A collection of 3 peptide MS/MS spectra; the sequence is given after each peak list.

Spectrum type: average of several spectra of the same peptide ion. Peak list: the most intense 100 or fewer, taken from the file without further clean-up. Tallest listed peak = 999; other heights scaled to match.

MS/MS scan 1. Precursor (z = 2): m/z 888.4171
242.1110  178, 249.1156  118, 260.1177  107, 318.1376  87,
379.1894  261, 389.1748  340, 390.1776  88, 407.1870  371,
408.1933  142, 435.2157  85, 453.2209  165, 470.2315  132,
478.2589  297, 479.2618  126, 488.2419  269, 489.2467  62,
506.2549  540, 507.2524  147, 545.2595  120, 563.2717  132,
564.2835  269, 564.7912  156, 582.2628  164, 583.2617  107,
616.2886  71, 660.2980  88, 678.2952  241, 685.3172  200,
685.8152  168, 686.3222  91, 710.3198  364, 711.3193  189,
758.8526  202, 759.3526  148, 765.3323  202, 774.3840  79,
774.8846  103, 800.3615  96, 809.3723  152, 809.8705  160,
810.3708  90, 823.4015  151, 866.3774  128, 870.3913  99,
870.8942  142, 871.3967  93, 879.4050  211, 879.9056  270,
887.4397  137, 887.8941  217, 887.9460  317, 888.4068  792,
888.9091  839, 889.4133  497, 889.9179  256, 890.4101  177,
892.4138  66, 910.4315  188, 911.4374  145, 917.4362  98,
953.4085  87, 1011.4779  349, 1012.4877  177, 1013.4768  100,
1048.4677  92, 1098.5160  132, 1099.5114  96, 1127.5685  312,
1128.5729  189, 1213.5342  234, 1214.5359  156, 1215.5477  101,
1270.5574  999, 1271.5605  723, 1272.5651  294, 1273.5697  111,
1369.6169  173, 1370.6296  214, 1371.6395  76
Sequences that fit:
#1 ASTFVGN[Deamidated]STSIQEMFR, probability 99%
Theoretical neutral mass: 1774.8196 Da
Protein match: Tubulin beta-4 chain (TUBB4, Q41782)
Fragment annotation:
| m/z | ion |
|---|---|
| 242.1110 | b3-18 |
| 249.1156 | int. TF |
| 260.1177 | b3 |
| 379.1894 | a4 |
| 389.1748 | b4-18 |
| 390.1776 | b4-18 isotope |
| 407.1870 | b4 |
| 408.1933 | b4 isotope |
| 435.2157 | y3-18 |
| 453.2209 | y3 |
| 478.2589 | a5 |
| 479.2618 | a5 isotope |
| 488.2419 | b5-18 |
| 489.2467 | b5-18 isotope |
| 506.2549 | b5 |
| 507.2524 | b5 isotope |
| 545.2595 | b6-18 |
| 563.2717 | b6 |
| 582.2628 | y4 |
| 583.2617 | y4 isotope |
| 678.2952 | b7 |
| 685.3172 | y12^2 |
| 685.8152 | y12^2 isotope |
| 686.3222 | y12^2 2nd isotope |
| 710.3198 | y5 |
| 711.3193 | y5 isotope |
| 758.8526 | y13^2 |
| 759.3526 | y13^2 isotope |
| 765.3323 | b8 |
| 800.3615 | y14-18^2 |
| 809.3723 | y14^2 |
| 809.8705 | y14^2 isotope |
| 810.3708 | y14^2 2nd isotope |
| 823.4015 | y6 |
| 866.3774 | b9 |
| 879.4050 | precursor-18^2 |
| 879.9056 | precursor-18^2 isotope |
| 888.4068 | precursor^2 |
| 888.9091 | precursor^2 isotope |
| 889.4133 | precursor^2 2nd isotope |
| 889.9179 | precursor^2 3rd isotope |
| 892.4138 | y7-18 |
| 910.4315 | y7 |
| 911.4374 | y7 isotope |
| 953.4085 | b10 |
| 1011.4779 | y8 |
| 1012.4877 | y8 isotope |
| 1013.4768 | y8 2nd isotope |
| 1098.5160 | y9 |
| 1099.5114 | y9 isotope |
| 1213.5342 | y10 |
| 1214.5359 | y10 isotope |
| 1215.5477 | y10 2nd isotope |
| 1270.5574 | y11 |
| 1271.5605 | y11 isotope |
| 1272.5651 | y11 2nd isotope |
| 1273.5697 | y11 3rd isotope |
| 1369.6169 | y12 |
| 1370.6296 | y12 isotope |
| 1371.6395 | y12 2nd isotope |

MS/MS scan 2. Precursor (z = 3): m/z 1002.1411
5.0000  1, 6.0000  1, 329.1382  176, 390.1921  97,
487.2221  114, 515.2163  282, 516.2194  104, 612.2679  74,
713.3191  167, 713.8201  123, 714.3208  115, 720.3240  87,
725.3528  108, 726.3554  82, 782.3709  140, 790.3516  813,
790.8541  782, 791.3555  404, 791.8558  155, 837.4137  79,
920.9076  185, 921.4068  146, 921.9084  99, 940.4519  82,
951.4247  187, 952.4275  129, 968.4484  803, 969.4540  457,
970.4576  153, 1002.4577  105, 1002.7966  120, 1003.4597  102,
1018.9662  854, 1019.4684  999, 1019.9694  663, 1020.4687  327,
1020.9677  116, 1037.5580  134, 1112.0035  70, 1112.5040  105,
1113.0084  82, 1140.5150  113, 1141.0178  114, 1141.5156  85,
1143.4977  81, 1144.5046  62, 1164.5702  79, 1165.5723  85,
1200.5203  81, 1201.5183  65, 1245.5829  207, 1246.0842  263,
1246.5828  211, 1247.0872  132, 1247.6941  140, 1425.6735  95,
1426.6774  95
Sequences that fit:
#1 DVNWPLGWPVGGFPGPQGPYYC[Carbamidomethyl]AVGADK, probability 90%
Theoretical neutral mass: 3003.4014 Da
Protein match: Glutamine synthetase, chloroplastic (GLN2, P25462)
Fragment annotation:
| m/z | ion |
|---|---|
| 329.1382 | b3 |
| 390.1921 | y4 |
| 487.2221 | a4 |
| 515.2163 | b4 |
| 516.2194 | b4 isotope |
| 612.2679 | b5 |
| 713.3191 | y13^2 |
| 713.8201 | y13^2 isotope |
| 714.3208 | y13^2 2nd isotope |
| 720.3240 | y7 |
| 725.3528 | b6 |
| 726.3554 | b6 isotope |
| 782.3709 | b7 |
| 790.3516 | y15^2 |
| 790.8541 | y15^2 isotope |
| 791.3555 | y15^2 2nd isotope |
| 791.8558 | y15^2 3rd isotope |
| 920.9076 | y18^2 |
| 921.4068 | y18^2 isotope |
| 921.9084 | y18^2 2nd isotope |
| 940.4519 | a8 |
| 951.4247 | b8-17 |
| 952.4275 | b8-17 isotope |
| 968.4484 | b8 |
| 969.4540 | b8 isotope |
| 970.4576 | b8 2nd isotope |
| 1018.9662 | y20^2 |
| 1019.4684 | y20^2 isotope |
| 1019.9694 | y20^2 2nd isotope |
| 1020.4687 | y20^2 3rd isotope |
| 1112.0035 | y21^2 |
| 1112.5040 | y21^2 isotope |
| 1113.0084 | y21^2 2nd isotope |
| 1140.5150 | y22^2 |
| 1141.0178 | y22^2 isotope |
| 1141.5156 | y22^2 2nd isotope |
| 1143.4977 | y10 |
| 1144.5046 | y10 isotope |
| 1164.5702 | b10 |
| 1165.5723 | b10 isotope |
| 1200.5203 | y11 |
| 1201.5183 | y11 isotope |
| 1245.5829 | y24^2 |
| 1246.0842 | y24^2 isotope |
| 1246.5828 | y24^2 2nd isotope |
| 1247.0872 | y24^2 3rd isotope |
| 1425.6735 | b13 |
| 1426.6774 | b13 isotope |

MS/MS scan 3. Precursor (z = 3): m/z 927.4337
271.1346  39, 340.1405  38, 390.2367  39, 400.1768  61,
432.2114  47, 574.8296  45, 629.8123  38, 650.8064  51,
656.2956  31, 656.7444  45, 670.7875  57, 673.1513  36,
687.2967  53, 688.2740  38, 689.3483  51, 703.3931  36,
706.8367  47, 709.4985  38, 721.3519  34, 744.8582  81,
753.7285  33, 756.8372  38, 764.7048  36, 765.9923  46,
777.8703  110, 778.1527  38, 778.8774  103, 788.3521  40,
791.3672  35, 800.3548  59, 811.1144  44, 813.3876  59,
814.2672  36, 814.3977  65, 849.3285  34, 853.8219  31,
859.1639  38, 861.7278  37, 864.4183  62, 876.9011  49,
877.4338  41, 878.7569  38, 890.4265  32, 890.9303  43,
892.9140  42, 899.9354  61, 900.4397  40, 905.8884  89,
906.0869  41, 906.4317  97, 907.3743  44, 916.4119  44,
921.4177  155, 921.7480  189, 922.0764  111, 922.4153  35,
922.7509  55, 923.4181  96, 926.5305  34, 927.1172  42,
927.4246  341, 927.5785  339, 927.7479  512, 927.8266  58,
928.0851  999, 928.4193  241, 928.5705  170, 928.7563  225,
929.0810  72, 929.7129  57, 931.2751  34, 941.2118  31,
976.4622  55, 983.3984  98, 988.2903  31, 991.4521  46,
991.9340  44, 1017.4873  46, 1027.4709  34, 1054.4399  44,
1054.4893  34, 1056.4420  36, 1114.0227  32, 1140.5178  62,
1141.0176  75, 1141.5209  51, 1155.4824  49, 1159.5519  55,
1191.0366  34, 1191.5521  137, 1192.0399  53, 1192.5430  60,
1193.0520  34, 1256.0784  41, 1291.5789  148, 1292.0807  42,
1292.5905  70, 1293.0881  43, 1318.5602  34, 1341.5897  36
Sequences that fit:
#1 AQAETGEIK[Acetyl]GHYLNATAGTC[Carbamidomethyl]EEM[Oxidation]IK, probability 99%
Theoretical neutral mass: 2779.2793 Da
Protein match: Ribulose bisphosphate carboxylase large chain (rbcL, P00874)
Fragment annotation:
| m/z | ion |
|---|---|
| 271.1346 | b3 |
| 400.1768 | b4 |
| 670.7875 | y12^2 |
| 687.2967 | b7 |
| 777.8703 | b14^2 |
| 800.3548 | b8 |
| 813.3876 | b15^2 |
| 890.4265 | b17-18^2 |
| 890.9303 | b17-17^2 |
| 905.8884 | y16^2 |
| 906.0869 | precursor-64^3 |
| 906.4317 | precursor-64^3 isotope |
| 921.4177 | precursor-18^3 |
| 921.7480 | precursor-18^3 isotope |
| 922.0764 | precursor-18^3 2nd isotope |
| 922.4153 | precursor-18^3 3rd isotope |
| 927.4246 | precursor^3 |
| 927.7479 | precursor^3 isotope |
| 928.0851 | precursor^3 2nd isotope |
| 928.4193 | precursor^3 3rd isotope |
| 983.3984 | y8 |
| 1027.4709 | b10 |
| 1054.4399 | y9 |
| 1140.5178 | y20^2 |
| 1141.0176 | y20^2 isotope |
| 1141.5209 | y20^2 2nd isotope |
| 1155.4824 | y10 |
| 1191.0366 | y21^2 |

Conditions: Organism(s): Zea mays. Fragmented using CID.